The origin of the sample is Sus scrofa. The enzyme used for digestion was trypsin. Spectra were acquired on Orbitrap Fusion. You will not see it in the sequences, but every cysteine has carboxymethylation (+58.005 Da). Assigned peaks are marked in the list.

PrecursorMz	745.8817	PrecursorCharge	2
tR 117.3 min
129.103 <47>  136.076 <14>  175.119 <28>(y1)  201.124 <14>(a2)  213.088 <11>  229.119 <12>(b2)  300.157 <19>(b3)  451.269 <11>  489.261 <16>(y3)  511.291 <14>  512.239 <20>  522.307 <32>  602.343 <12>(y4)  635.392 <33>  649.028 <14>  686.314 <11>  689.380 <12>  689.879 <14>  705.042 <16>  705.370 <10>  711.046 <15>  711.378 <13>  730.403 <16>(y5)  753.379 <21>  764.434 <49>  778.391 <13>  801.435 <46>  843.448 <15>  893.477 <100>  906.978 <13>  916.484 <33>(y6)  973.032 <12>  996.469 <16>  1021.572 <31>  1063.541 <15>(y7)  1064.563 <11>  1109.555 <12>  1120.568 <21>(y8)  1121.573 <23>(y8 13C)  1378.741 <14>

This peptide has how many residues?
12 residues.

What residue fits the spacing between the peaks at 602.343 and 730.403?
The gap is 128.060, which matches glutamine (Q), residue mass 128.059.

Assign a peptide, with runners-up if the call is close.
{"LDAAGFWQIWQR": "99%"}